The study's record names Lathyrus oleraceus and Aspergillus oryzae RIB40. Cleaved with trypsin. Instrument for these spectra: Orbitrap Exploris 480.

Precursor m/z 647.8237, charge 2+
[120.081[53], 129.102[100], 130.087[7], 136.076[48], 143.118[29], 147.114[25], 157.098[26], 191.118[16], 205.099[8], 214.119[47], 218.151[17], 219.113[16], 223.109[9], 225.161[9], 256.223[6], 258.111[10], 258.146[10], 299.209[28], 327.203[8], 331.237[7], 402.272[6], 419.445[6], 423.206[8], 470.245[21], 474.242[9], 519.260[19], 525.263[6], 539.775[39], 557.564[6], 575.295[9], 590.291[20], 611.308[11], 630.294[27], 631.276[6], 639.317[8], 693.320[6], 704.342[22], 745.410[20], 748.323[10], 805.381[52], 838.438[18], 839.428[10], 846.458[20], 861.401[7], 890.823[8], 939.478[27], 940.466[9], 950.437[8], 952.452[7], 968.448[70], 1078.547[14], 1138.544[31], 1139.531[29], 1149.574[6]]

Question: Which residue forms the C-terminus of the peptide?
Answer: K, lysine.

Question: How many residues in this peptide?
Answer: The peptide has 12 residues.

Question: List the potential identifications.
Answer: GVGLYTNAGWEK [confident]

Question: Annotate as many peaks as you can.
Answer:
m/z 129.102: a(2)
m/z 130.087: y(1)-NH3
m/z 136.076: imm Y
m/z 147.114: y(1)
m/z 157.098: b(2)
m/z 214.119: b(3)
m/z 258.146: y(2)-H2O
m/z 299.209: a(4)
m/z 327.203: b(4)
m/z 519.260: y(4)
m/z 590.291: y(5)
m/z 639.317: prec-NH3++
m/z 704.342: y(6)
m/z 805.381: y(7)
m/z 950.437: y(8)-H2O
m/z 968.448: y(8)
m/z 1138.544: y(10)

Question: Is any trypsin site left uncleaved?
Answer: Count: 0.